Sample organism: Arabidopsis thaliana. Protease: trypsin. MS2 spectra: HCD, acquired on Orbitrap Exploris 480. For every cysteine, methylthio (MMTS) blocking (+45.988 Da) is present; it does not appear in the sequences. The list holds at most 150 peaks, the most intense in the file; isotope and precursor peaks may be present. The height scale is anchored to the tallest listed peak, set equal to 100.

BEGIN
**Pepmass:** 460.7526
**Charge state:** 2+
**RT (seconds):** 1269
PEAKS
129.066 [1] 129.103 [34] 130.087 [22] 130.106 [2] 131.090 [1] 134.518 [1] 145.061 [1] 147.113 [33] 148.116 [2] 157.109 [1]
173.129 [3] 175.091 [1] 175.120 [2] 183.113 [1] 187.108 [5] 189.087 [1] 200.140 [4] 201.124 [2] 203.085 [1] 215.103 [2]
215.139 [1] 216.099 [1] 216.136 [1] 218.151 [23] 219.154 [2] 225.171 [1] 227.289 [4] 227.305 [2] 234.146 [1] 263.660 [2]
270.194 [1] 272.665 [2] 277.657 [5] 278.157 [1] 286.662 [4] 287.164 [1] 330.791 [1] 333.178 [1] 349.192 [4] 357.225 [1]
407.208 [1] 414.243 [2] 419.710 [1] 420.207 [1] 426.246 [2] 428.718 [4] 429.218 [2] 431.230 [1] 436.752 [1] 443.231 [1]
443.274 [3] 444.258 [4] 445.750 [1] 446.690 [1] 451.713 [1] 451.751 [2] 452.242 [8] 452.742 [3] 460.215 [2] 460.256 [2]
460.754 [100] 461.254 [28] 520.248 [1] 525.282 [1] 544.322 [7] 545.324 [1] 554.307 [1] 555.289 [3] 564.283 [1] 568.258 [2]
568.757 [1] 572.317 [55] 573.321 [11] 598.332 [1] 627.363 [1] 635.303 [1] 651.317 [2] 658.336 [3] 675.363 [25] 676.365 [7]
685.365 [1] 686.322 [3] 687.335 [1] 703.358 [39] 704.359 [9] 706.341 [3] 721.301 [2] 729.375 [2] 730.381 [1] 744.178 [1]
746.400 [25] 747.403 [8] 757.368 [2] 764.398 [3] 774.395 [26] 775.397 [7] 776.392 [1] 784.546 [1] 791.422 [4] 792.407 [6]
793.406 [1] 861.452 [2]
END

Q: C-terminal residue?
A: Lysine (K).

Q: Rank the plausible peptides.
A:
  RLSSQMAK - 0.99

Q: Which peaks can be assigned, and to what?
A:
| m/z | ion |
|---|---|
| 129.103 | y1-18 |
| 130.087 | y1-17 |
| 130.106 | y1-18 iso1 |
| 131.090 | y1-17 iso1 |
| 147.113 | y1 |
| 148.116 | y1 iso1 |
| 175.091 | internal MA-28 |
| 200.140 | y2-18 |
| 201.124 | y2-17 |
| 203.085 | internal MA |
| 216.099 | internal SQ |
| 218.151 | y2 |
| 219.154 | y2 iso1 |
| 270.194 | b2 |
| 277.657 | b5-18^2+ |
| 278.157 | b5-18^2+ iso1 |
| 286.662 | b5^2+ |
| 287.164 | b5^2+ iso1 |
| 349.192 | y3 |
| 357.225 | b3 |
| 426.246 | b4-18 |
| 444.258 | b4 |
| 451.751 | precursor-18^2+ |
| 452.242 | precursor-17^2+ |
| 452.742 | precursor-17^2+ iso1 |
| 460.754 | precursor^2+ |
| 461.254 | precursor^2+ iso1 |
| 544.322 | a5 |
| 545.324 | a5 iso1 |
| 554.307 | b5-18 |
| 555.289 | b5-17 |
| 564.283 | y5 |
| 572.317 | b5 |
| 573.321 | b5 iso1 |
| 651.317 | y6 |
| 675.363 | a6 |
| 676.365 | a6 iso1 |
| 703.358 | b6 |
| 704.359 | b6 iso1 |
| 746.400 | a7 |
| 747.403 | a7 iso1 |
| 757.368 | b7-17 |
| 764.398 | y7 |
| 774.395 | b7 |
| 775.397 | b7 iso1 |

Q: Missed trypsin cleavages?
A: 1; cleavage was missed after R1.